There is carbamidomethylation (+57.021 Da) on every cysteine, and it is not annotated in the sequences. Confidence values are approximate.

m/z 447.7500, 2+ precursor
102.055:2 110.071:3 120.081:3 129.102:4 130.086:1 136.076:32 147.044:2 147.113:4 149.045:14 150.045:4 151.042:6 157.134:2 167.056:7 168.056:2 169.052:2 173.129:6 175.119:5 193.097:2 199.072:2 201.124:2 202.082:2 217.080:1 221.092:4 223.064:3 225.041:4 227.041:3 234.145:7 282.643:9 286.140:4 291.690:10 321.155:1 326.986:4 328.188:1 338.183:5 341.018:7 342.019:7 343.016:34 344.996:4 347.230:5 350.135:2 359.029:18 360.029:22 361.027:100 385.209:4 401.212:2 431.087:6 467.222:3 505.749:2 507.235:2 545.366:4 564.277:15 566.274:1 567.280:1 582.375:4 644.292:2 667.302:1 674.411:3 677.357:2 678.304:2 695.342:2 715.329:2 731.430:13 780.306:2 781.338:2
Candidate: YGEVVISK
Confidence: 0.99
Next best: none found
PTMs: none; Formula: C41H67N9O13; Precursor error: -0.4 ppm; Intensity explained: 19%; Bonds covered: 6 of 7; Protein match: Uncharacterized isomerase VC_A0395 (VC_A0395, Q9KMG3); Neutral mass: 893.485 Da; Residues whose order the peaks leave open: none
Labelled peaks: 102.055 E immonium, 129.102 y1-H2O, 130.086 y1-NH3, 136.076 Y immonium, 147.113 y1, 193.097 a2, 221.092 b2, 234.145 y2, 347.230 y3, 350.135 b3, 545.366 y5, 674.411 y6, 731.430 y7

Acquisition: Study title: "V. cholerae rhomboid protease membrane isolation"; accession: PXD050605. Species of origin: Vibrio cholerae O1 biovar El Tor str. N16961. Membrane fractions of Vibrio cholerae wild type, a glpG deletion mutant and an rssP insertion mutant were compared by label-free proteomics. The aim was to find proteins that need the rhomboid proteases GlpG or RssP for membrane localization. Conditions of this sample: strain: N16961; material: membrane fraction; fraction: gel band 10. Digestion protease: trypsin. For these measurements the instrument was Orbitrap Fusion Lumos.